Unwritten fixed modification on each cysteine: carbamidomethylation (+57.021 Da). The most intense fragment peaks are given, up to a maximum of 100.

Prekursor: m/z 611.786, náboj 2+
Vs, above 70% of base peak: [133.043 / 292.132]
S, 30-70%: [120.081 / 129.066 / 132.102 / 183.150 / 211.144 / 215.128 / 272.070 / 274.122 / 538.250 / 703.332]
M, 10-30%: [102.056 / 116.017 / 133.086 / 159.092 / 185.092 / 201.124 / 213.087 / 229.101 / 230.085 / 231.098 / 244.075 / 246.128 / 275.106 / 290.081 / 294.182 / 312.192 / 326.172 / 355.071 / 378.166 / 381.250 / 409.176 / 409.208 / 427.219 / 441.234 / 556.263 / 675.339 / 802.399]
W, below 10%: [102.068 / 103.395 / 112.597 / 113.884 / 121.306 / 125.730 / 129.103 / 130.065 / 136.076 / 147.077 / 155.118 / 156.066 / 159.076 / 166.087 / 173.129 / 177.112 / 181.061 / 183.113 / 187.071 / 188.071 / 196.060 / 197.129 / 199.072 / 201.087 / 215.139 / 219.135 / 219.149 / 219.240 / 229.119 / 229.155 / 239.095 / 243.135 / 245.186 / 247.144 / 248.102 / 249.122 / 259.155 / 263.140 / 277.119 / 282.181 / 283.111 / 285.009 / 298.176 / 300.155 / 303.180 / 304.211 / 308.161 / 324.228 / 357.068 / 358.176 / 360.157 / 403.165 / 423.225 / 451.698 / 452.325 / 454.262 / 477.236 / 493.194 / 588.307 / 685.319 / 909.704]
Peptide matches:
* DPITEFVECL, probability 99%
Calculated monoisotopic mass: 1221.5587 Da; Intensity explained: 51%; Backbone bonds with an ion: 8 of 9; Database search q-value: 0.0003; Precursor neutral mass: 1221.557 Da; Cleavage: one end was not made by the enzyme; Order taken from the database: D1-P2
Matched peaks:
mz,ion
102.056,imm. E
120.081,imm. F
132.102,y1
133.043,imm. C(cam)
185.092,a2
213.087,b2
274.122,y2-H2O
292.132,y2
294.182,PIT-H2O internal
298.176,a3
308.161,b3-H2O
312.192,PIT internal
326.172,b3
360.157,TEF-H2O internal
378.166,TEF internal
403.165,y3-H2O
409.208,b4-H2O
427.219,b4
441.234,PITE internal
477.236,TEFV internal
538.250,b5-H2O
556.263,b5
588.307,PITEF internal
675.339,a6
685.319,b6-H2O
703.332,b6
802.399,b7

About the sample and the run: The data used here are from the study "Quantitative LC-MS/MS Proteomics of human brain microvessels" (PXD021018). Taxon: Homo sapiens. Label-free quantitative proteomics of microvessels isolated from human brain samples to measure drug-metabolizing enzymes, transporters and other proteins for use in physiologically based pharmacokinetic models. The samples are individual donor brains. Experimental condition: material: brain microvessels; extract: tryptic peptides (FASP). The proteins were cleaved with trypsin. Fragment spectra were generated by HCD and measured on Q Exactive HF.